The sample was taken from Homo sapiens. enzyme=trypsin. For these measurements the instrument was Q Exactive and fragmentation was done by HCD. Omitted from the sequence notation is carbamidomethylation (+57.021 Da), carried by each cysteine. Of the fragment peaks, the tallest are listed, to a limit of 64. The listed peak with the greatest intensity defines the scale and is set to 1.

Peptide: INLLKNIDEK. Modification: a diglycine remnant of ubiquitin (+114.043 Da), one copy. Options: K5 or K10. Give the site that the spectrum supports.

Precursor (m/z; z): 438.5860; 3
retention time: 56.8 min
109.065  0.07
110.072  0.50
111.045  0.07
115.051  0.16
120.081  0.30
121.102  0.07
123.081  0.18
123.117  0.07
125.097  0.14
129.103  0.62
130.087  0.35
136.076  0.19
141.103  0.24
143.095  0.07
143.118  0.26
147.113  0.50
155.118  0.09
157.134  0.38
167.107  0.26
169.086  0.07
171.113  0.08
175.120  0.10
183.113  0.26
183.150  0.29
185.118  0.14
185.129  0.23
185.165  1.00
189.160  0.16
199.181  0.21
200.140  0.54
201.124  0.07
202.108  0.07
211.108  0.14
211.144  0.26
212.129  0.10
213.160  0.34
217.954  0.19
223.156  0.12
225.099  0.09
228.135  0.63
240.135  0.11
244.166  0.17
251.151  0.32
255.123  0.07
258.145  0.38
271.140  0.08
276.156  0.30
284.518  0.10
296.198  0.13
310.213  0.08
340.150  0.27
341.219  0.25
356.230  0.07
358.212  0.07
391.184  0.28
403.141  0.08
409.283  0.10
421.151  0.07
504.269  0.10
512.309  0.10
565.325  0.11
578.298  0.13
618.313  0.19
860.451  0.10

Fits K5, not K10: y1 at 147.113, y2 at 276.156 and y3 at 391.184. The modification lies on K5, hence INLLK[GG]NIDEK.

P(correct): 0.99
Peak identities: 129.103 = y1-18, 130.087 = y1-17, 147.113 = y1, 200.140 = a2, 211.108 = b2-17, 228.135 = b2, 258.145 = y2-18, 276.156 = y2, 341.219 = b3, 391.184 = y3, 504.269 = y4, 618.313 = y5, 860.451 = y6